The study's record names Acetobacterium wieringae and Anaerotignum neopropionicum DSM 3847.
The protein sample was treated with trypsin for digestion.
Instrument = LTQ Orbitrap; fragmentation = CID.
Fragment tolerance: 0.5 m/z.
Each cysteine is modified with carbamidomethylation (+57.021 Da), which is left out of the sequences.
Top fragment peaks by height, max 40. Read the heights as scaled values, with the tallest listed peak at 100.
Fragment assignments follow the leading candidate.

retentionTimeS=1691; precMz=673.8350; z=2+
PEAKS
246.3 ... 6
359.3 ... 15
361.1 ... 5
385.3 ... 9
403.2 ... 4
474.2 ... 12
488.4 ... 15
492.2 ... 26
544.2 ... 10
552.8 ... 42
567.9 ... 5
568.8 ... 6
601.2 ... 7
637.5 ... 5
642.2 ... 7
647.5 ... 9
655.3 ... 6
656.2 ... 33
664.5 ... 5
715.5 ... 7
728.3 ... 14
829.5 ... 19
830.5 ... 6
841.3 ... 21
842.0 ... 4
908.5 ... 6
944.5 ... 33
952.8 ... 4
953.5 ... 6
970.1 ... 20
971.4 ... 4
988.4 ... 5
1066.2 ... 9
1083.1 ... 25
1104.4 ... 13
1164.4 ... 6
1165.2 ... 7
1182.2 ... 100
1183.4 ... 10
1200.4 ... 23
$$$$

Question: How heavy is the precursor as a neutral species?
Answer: The m/z less the proton mass (1.00728), all multiplied by 2, is 1345.655 Da.

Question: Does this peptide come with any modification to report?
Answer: Nope.

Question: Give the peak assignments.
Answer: 246.3 y2 +VK; 359.3 y3 +L; 488.4 y4 +E; 601.2 y5 +L; 715.5 y6 +N; 829.5 y7 +N; 944.5 y8 +D; 1104.4 y9 +C; 552.8 y9++; 403.2 b3 +ELC; 988.4 b8; 1200.4 b10 +LV; 385.3 b3-H2O; 728.3 b6-H2O; 841.3 b7-H2O; 971.4 b8-NH3; 830.5 y7 iso1

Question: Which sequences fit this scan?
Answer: ELCDNNLELVK
Confidence: firm, 99%
Next best: n/a

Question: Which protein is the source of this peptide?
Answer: HAMP domain-containing protein (FXB42_00665, A0A5D0WVI5, Acetobacterium wieringae), residues 128 to 138.

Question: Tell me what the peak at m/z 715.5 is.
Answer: m/z 715.5 is labelled y6, which refers to the last 6 residues (NLELVK), charge 1+.